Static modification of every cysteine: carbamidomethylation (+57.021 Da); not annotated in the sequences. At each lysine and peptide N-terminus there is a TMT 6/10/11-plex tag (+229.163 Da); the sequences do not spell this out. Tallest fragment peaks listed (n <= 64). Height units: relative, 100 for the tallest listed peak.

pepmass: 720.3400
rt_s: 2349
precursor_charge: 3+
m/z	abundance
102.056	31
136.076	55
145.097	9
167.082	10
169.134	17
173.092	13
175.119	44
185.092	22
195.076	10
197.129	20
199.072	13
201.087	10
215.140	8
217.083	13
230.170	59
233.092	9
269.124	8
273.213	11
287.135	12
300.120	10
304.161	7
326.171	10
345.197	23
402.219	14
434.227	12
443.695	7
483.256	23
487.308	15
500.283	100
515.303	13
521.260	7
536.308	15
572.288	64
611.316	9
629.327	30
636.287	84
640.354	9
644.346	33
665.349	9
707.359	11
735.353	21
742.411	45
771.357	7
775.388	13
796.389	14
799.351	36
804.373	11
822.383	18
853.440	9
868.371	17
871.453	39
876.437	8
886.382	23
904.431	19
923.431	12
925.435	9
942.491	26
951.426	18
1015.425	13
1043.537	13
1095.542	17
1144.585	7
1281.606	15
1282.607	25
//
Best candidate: GM[+15.9949]SDYSETTAEIEPVER
Confidence in the match: near certain
Runners-up: none in contention
Modifications: oxidation on M2 | Molecular formula: C87[13C]4H144N21[15N]O36S | Monoisotopic mass: 2157.9939 Da | Error: +2.0 ppm | Bonds covered: 14 of 16 | Protein match: Titin (Ttn, A2ASS6) | Organism: Mus musculus
Fragment ions:
  175.119 y1
  304.161 y2
  500.283 y4
  629.327 y5
  742.411 y6
  871.453 y7
  942.491 y8
  1043.537 y9
  1144.585 y10
  434.227 b2
  521.260 b3
  636.287 b4
  799.351 b5
  886.382 b6
  1015.425 b7
  287.135 y2-NH3
  483.256 y4-NH3
  611.316 y5-H2O
  853.440 y7-H2O
  572.288 b4-CH4SO
  735.353 b5-CH4SO
  822.383 b6-CH4SO
  868.371 b6-H2O
  951.426 b7-CH4SO
  771.357 a5
  145.097 int(TA-CO)
  169.134 int(PV-CO)
  173.092 int(TA)
  197.129 int(PV)
  199.072 int(SE-H2O)
  201.087 int(AE)
  217.083 int(SE)
  326.171 int(EPV)
  102.056 E immonium
  136.076 Y immonium
  230.170 whole tag

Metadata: Species: Mus musculus. Sample details: material: skeletal muscle. Digestion was done with trypsin. Spectra were acquired on Q Exactive HF.